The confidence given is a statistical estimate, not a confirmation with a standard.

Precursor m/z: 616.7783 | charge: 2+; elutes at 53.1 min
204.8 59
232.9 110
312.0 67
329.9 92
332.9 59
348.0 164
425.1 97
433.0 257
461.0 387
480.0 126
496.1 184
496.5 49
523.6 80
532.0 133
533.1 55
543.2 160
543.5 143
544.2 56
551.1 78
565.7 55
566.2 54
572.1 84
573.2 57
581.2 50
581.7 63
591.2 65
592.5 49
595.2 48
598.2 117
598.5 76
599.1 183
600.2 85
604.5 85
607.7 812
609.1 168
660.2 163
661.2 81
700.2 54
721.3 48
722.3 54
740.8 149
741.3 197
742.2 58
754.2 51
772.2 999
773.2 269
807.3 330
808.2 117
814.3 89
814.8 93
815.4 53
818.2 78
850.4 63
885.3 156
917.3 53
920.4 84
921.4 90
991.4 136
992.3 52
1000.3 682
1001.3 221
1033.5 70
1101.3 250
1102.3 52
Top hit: MTDIYEFEGK 99%
PTMs: none; Elemental formula: C55H81N11O19S; Calculated mass: 1231.5431 Da; Mass error: -0.8 ppm; Bonds covered: 7 of 9; Order not shown by the fragments: E8-K10
Interpreted peaks: y(3) 332.9, y(4) 480.0, y(5) 609.1, y(6) 772.2, y(7) 885.3, y(8) 1000.3, y(9) 1101.3, y(9)^2+ 551.1, b(2) 232.9, b(3) 348.0, b(4) 461.0, y(5)-H2O 591.2, y(6)-H2O 754.2, b(3)-H2O 329.9, a(4) 433.0, p-H2O^2+ 607.7, y(6) M+1 773.2, y(8) M+1 1001.3, y(9) M+1 1102.3

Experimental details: The sample was prepared from Rhizobium cf. leguminosarum. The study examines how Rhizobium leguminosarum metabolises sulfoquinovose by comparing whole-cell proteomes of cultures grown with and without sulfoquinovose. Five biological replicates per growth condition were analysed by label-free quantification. Sample details: material: whole cell lysate; treatment: sulfoquinovose. Protease used: trypsin. For these measurements the instrument was LTQ Orbitrap Elite and fragmentation was done by CID. Fragments were measured at unit resolution, so match them within 0.5 m/z.